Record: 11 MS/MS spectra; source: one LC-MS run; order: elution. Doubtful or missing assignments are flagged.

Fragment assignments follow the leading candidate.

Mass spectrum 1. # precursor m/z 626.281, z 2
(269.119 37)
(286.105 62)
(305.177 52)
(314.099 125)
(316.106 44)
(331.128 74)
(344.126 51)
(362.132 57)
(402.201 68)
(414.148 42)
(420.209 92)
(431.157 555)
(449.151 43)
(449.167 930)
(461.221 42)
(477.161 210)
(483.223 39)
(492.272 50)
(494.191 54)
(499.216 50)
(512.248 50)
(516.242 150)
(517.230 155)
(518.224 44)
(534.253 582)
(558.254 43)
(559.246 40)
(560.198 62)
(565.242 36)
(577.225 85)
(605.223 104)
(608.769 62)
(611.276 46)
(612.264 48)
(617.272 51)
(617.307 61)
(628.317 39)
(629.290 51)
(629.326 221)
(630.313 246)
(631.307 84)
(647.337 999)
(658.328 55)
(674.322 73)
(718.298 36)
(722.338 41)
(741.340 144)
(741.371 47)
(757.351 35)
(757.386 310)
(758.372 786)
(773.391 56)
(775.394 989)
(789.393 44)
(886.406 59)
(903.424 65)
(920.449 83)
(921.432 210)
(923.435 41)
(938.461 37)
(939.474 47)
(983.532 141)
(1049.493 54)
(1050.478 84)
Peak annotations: y4 = 420.209; y5 +N = 534.253; y6 +L = 647.337; y7 +Q = 775.394; y8 +Y = 938.461; b3 +SN(-17.03)E = 314.099; b4 +Y = 477.161; b5 +Q = 605.223; b6 +L = 718.298; y4-H2O = 402.201; y5-H2O = 516.242; y5-NH3 = 517.230; y6-H2O = 629.326; y6-NH3 = 630.313; y7-H2O = 757.386; y7-NH3 = 758.372; y8-H2O = 920.449; y8-NH3 = 921.432; y8-NH3++ = 461.221; y9-H2O = 1049.493; y9-NH3 = 1050.478; a3 = 286.105; a4 = 449.167; a5 = 577.225; p-H2O++ = 617.272
Likeliest peptide: SN(-17.03)EYQLNDSAK, speculative; else SNEYQ(-17.03)LNDSAK, speculative
The fragments leave the site open.

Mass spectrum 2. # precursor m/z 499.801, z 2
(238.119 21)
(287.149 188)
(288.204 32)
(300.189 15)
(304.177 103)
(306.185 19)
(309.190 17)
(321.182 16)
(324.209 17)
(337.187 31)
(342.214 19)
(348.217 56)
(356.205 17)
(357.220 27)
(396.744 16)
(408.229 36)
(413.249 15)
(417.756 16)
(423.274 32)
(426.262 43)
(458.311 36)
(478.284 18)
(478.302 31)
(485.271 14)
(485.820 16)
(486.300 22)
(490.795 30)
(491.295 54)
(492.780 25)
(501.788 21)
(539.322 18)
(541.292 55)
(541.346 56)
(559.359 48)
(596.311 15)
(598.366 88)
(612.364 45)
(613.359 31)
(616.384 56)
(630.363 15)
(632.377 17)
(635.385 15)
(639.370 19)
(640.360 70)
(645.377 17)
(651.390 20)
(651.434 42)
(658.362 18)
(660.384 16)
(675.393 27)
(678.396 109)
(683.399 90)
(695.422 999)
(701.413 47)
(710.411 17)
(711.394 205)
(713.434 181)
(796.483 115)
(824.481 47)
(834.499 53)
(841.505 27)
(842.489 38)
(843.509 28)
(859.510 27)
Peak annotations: none
Likeliest peptide: no confident match

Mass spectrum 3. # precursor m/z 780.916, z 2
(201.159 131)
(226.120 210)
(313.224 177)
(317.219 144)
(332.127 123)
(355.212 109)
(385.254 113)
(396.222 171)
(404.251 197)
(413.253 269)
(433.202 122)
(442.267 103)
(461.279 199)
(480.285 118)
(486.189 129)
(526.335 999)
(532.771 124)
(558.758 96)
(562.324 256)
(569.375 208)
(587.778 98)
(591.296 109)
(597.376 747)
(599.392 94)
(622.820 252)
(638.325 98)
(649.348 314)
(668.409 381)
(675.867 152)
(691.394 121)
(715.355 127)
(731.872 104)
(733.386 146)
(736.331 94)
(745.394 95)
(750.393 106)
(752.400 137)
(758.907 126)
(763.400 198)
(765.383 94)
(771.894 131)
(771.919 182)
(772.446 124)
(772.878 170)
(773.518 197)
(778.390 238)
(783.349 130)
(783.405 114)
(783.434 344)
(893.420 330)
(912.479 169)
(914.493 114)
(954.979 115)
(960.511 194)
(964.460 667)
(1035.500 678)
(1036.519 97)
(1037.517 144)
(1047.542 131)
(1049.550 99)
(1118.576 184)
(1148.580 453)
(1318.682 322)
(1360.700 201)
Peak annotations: y3 +IGK = 317.219; y4 +S = 404.251; y5 +G = 461.279; y6 +T = 562.324; y7 +S = 649.348; y8 +E = 778.390; y9 +D = 893.420; y10 +A = 964.460; y11 +A = 1035.500; y12 +L = 1148.580; y14 +GL = 1318.682; b4 = 413.253; b5 +L = 526.335; b6 +A = 597.376; b7 +A = 668.409; b8 +D = 783.434; b9 +E = 912.479; b13++ = 622.820; b2-NH3 = 226.120; b4-NH3 = 396.222; a4 = 385.254; a6 = 569.375; p-H2O++ = 771.919
Likeliest peptide: (+57.02)-GKGLLAADESTGSIGK, tentative; else GK(+57.02)GLLAADESTGSIGK, speculative
The fragments leave the site open.

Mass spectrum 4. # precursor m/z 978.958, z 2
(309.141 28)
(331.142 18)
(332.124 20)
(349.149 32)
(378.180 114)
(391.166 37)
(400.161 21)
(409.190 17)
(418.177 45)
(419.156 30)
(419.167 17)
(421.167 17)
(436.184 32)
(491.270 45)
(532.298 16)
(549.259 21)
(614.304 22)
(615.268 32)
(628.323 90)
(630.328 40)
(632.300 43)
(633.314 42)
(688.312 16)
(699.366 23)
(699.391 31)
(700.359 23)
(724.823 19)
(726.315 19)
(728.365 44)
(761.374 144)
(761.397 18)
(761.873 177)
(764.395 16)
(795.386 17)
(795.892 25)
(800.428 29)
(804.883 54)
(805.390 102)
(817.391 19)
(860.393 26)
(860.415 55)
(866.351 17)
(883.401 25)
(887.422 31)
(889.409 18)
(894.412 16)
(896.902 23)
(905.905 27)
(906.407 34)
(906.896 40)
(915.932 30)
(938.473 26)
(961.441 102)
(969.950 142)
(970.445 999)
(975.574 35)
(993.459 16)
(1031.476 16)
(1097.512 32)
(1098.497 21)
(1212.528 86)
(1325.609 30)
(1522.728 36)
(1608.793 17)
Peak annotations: none
Likeliest peptide: unknown

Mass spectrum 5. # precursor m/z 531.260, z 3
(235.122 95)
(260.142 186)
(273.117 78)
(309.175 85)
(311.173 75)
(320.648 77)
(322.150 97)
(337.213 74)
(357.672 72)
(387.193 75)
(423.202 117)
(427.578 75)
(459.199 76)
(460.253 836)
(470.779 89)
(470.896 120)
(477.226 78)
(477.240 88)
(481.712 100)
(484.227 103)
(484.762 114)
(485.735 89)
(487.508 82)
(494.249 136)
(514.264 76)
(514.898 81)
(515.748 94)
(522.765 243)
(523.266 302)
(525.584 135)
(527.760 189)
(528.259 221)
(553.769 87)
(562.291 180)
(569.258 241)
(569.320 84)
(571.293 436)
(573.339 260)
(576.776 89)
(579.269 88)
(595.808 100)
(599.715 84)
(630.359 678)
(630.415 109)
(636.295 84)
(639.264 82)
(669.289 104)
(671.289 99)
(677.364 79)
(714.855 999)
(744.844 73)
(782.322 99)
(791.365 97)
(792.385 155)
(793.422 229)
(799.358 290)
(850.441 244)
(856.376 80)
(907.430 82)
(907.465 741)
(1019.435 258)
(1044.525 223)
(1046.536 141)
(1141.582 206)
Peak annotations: y4 = 460.253; y5 +L = 573.339; y6 +G = 630.359; y7 +Y = 793.422; y8 +G = 850.441; y9 +G = 907.465; y10 +H = 1044.525; y10++ = 522.765; y11 +P = 1141.582; y11++ = 571.293; y14++ +GT(-18.01)F = 714.855; b8 = 799.358; b9++ +Y = 481.712; b10 +G = 1019.435; y2-NH3 = 273.117; y11-H2O++ = 562.291; p-NH3+++ = 525.584; internal-PH = 235.122; y10++ 13C = 523.266
Likeliest peptide: YGT(-18.01)FPHGGYGLGLDR, good
Chemical formula: C74H102N20O20
Monoisotopic mass: 1590.7579 Da
Share of listed intensity explained: 59%

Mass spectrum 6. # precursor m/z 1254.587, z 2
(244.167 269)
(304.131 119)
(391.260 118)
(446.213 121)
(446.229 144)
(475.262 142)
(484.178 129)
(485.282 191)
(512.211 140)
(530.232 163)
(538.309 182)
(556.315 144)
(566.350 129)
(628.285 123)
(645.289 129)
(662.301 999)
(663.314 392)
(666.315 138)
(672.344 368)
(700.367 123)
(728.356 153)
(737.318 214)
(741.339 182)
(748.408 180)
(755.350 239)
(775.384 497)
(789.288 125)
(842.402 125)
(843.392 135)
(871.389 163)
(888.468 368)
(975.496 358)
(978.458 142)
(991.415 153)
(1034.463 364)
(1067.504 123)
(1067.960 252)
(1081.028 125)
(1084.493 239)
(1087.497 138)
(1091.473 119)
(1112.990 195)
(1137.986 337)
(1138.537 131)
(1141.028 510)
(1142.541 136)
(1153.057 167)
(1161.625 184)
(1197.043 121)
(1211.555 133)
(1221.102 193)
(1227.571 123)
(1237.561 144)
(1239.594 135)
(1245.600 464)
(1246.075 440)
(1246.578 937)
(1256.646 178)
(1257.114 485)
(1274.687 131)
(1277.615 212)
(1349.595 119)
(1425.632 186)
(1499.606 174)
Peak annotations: y2 +PK = 244.167; y4 +SD = 446.229; y6 +TD = 662.301; y7 +I = 775.384; y8 +I = 888.468; y9 +S = 975.496; y20++ = 1084.493; y21++ +L = 1141.028; b5 = 556.315; b7 +N(+0.98)G = 728.356; b8 +N = 842.402; y12-NH3 = 1256.646; b5-H2O = 538.309; a7 = 700.367; p-H2O++ = 1245.600; p-NH3++ = 1246.075; p-NH3++ 13C = 1246.578
Likeliest peptide: VQLTNN(+0.98)GNDDYINASIITDSDPK, fair; else VQLTNNGN(+0.98)DDYINASIITDSDPK, speculative; else VQLTN(+0.98)NGNDDYINASIITDSDPK, speculative
The fragments leave the site open.

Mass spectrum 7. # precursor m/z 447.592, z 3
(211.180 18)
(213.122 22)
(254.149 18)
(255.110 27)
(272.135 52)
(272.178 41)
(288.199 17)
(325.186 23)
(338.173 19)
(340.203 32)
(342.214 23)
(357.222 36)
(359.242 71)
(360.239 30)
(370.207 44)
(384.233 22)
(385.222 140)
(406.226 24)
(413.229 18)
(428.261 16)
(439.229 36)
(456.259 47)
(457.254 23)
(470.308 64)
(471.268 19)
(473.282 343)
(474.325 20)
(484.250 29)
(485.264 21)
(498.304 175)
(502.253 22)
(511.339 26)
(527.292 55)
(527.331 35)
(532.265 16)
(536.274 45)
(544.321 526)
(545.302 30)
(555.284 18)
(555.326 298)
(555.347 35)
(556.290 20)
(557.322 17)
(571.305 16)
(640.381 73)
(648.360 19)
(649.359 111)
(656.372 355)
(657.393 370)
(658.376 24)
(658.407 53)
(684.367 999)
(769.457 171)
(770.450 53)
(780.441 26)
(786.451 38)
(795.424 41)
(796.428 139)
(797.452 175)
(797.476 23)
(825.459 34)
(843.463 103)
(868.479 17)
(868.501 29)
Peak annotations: none
Likeliest peptide: no peptide assigned

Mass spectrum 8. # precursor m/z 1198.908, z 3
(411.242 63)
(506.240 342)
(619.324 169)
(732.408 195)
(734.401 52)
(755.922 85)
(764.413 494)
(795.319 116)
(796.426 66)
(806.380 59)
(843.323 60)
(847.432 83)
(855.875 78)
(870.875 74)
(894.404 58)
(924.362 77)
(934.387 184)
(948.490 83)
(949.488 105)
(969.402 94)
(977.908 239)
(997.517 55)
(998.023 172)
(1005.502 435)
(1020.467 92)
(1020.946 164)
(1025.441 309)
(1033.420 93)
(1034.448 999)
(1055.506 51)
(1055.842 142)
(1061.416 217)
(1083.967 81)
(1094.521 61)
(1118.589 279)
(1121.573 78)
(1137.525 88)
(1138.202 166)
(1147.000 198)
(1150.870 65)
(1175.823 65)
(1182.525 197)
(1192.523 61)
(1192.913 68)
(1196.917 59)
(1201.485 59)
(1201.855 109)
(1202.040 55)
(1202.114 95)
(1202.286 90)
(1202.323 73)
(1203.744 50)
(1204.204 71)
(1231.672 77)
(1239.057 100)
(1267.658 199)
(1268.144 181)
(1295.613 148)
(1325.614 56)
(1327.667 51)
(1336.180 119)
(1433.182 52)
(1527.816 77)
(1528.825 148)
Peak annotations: y5 = 619.324; y6 +I = 732.408; y7 +D = 847.432; y8 +T = 948.490; y9 +G = 1005.502; y10 +L = 1118.589; y11 +I = 1231.672; y14 +PQA = 1527.816; y14++ = 764.413; y18++ = 997.517; y23++ = 1267.658; y24++ +H = 1336.180; b7 = 795.319; b8 +E = 924.362; b9 +H = 1061.416; b16++ = 934.387; b17++ +S = 977.908; b18++ +I = 1034.448; b20++ +PQ = 1147.000; b21++ +A = 1182.525; b22++ +I = 1239.057; b23++ +L = 1295.613; y24-NH3++ = 1327.667; b17-NH3++ = 969.402; b18-H2O++ = 1025.441; a9 = 1033.420; p-H2O+++ = 1192.913
Likeliest peptide: AIMDC(+57.02)GFEHPSEVQHESIPQAILGTDIVC(+71.04)QAK, speculative

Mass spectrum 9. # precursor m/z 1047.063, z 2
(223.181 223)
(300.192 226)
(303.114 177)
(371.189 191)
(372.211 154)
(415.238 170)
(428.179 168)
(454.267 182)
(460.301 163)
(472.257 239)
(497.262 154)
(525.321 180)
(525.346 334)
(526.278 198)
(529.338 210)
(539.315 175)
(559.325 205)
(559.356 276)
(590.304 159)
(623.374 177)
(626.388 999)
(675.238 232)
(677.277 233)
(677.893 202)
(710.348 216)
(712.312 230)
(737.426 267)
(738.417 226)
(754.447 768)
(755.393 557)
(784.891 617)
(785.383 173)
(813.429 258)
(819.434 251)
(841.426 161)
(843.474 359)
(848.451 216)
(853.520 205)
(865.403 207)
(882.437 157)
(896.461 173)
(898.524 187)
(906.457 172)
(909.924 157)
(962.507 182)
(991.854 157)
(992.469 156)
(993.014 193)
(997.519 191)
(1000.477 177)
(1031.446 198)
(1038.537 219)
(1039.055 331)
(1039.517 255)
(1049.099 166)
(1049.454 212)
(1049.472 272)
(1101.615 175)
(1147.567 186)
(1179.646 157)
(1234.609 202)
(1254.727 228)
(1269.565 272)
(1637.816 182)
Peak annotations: none
Likeliest peptide: unknown

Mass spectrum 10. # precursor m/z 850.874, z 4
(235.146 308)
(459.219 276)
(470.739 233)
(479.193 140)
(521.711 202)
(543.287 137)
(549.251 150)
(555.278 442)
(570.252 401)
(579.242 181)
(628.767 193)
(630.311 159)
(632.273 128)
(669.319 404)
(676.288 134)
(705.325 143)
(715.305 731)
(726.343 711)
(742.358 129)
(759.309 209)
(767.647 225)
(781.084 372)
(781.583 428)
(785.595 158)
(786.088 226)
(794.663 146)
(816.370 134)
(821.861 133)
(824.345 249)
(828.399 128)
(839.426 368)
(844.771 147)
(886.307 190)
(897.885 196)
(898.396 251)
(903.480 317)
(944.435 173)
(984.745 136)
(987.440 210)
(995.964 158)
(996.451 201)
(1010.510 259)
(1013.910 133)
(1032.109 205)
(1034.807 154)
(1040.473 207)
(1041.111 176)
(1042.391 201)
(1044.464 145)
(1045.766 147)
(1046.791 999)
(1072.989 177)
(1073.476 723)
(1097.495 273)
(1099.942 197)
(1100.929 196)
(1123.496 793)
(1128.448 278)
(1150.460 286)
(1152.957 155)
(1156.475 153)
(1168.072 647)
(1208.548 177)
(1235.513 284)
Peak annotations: none
Likeliest peptide: unknown

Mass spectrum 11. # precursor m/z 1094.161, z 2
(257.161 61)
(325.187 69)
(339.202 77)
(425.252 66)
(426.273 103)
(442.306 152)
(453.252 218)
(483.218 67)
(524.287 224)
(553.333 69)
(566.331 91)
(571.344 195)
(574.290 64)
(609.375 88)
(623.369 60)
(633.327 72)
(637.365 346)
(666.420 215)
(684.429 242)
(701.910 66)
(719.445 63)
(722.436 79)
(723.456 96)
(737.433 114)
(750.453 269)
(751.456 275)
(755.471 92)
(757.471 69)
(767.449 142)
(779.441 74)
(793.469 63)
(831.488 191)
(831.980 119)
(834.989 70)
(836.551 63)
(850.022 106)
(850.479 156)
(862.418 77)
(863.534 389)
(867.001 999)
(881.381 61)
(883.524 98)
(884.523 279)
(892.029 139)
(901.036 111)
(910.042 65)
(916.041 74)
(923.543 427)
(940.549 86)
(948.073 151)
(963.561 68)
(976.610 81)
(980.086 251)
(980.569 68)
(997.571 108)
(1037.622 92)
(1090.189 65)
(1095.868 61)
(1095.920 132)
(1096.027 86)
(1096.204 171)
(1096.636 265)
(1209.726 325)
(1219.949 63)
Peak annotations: b6 = 571.344; b7 +I = 684.429; b8 +A = 755.471; b9 +Q = 883.524; b10 +G = 940.549; b11 +G = 997.571; b12 +V = 1096.636; b13 +L = 1209.726; b6-H2O = 553.333; b7-H2O = 666.420
Likeliest peptide: LLSGVTIAQGGVLPNIQAILLP, good
Chemical formula: C101H175N25O28
Monoisotopic mass: 2186.3038 Da
Share of listed intensity explained: 18%
Termini: one end was not made by the enzyme

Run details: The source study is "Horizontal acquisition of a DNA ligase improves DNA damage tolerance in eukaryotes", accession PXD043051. Species: Adineta vaga. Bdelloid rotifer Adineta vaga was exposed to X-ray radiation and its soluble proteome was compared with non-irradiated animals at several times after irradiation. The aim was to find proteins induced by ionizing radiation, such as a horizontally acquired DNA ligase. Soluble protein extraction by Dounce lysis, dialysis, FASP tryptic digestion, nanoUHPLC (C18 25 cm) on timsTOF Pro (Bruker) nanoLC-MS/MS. Experimental condition: material: whole animal soluble protein extract. Protein cleavage by trypsin. The instrument was timsTOF Pro.